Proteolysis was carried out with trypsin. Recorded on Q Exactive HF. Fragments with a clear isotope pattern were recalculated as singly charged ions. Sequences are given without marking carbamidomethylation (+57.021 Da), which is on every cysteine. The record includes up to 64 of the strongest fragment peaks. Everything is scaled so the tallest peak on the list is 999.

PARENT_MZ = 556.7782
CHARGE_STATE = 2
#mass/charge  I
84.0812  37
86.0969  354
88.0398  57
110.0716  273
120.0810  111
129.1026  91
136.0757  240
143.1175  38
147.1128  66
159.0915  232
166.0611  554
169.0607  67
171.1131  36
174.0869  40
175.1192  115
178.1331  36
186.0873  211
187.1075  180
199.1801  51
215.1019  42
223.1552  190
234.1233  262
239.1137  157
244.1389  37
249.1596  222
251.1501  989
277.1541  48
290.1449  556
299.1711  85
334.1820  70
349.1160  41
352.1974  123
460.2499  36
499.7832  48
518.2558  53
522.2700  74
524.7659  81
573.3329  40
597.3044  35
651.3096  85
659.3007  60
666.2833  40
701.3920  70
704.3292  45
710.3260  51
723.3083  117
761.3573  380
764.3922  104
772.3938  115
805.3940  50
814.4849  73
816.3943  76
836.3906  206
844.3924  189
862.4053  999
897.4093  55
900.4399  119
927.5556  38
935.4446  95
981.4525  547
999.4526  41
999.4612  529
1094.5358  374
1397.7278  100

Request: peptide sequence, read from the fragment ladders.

Precursor m/z 556.7782 at 2+ works out to 1111.542 Da neutral mass.

Here is the y series, read from the C-terminus and starting from water plus a proton (19.018):
y1 175.1192: +156.1014 = R
y2 290.1449: +115.0257 = a mass that would fit D
y4 518.2558: +228.1109 = a gap that fits D + L/I, or E + V, or M + P (order open)
y5 704.3292: +186.0734 = W
y6 761.3573: +57.0281 = G
y7 862.4053: +101.0480 = T
y8 999.4612: +137.0559 = H
End of the y ladder to MH+: 113.09 = L/I

From a start of one proton (1.007), the b ions read from the N-terminal end:
b2 251.1501: +250.1428 = a gap that fits H + L/I (order open)
b3 352.1974: +101.0473 = T

These steps get as far as LHTGW<228.1109><115.0257>R, leaving the gaps open. L stands for leucine or isoleucine, which have the same mass.

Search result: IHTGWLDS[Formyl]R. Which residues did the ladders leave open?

LD weighs 228.111, for the gap of 228.1109.
S[Formyl] weighs 115.027, for the gap of 115.0257.
Total: 1111.541 Da calculated, 1111.542 Da from the precursor.

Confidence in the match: fairly high, 90%
Matched peaks:
862.41  y7
251.15  b2
290.14  y2
981.45  y8-H2O
999.46  y8
761.36  y6
86.10  imm(L/I)
110.07  imm(H)
159.09  imm(W)
223.16  a2
844.39  y7-H2O
239.11  internal HT
352.20  b3
175.12  y1
88.04  imm(D)
518.26  y4
805.39  b7-H2O
704.33  y5